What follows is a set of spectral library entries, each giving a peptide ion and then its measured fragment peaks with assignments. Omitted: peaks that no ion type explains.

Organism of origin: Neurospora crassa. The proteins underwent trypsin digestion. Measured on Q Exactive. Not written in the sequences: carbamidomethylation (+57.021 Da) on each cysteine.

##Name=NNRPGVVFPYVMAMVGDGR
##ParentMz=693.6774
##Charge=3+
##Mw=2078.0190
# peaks
104.05  21 "M immonium"
120.08  90 "F immonium"
136.08  32 "Y immonium"
158.09  14 "y1-NH3"
175.12  59 "y1"
232.14  100 "y2"
272.12  12 "int. VGD"
360.19  19 "int. PYV"
404.19  31 "y4"
491.27  18 "b9²⁺"
503.26  29 "y5"
634.30  44 "y6"
638.34  21 "b6"
705.34  51 "y7"
709.41  25 "a7"
737.41  47 "b7"
836.38  63 "y8"
856.48  42 "a8"
884.47  64 "b8"
935.45  28 "y9"
1116.60  15 "a10"
1144.59  21 "b10"
1195.56  18 "y11"
//
Estimated probability: 99%

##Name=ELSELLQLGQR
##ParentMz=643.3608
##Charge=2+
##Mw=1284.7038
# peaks
101.07  10 "Q immonium"
102.06  28 "a1"
112.09  4 "R-NH3 immonium"
158.09  9 "y1-NH3"
173.13  15 "int. LS-CO"
175.12  45 "y1"
183.11  6 "int. LS-H2O"
186.09  7 "int. GQ"
189.09  9 "int. SE-CO"
199.07  32 "int. SE-H2O"
199.18  11 "int. LL-CO"
201.12  15 "int. LS"
215.14  99 "a2"
217.08  40 "int. SE"
225.12  25 "b2-H2O"
227.18  7 "int. LL"
242.15  13 "int. LQ"
243.13  33 "b2"
303.18  6 "y2"
312.16  30 "b3-H2O"
330.17  32 "b3"
343.17  4 "y3-NH3"
355.23  6 "int. LLQ"
360.20  49 "y3"
441.20  19 "b4-H2O"
456.26  9 "y4-NH3"
459.21  6 "b4"
473.29  46 "y4"
554.28  8 "b5-H2O"
584.32  24 "y5-NH3"
601.34  62 "y5"
697.40  3 "y6-NH3"
714.43  100 "y6"
827.51  46 "y7"
956.56  22 "y8"
1043.59  62 "y9"
//
Estimated probability: 99%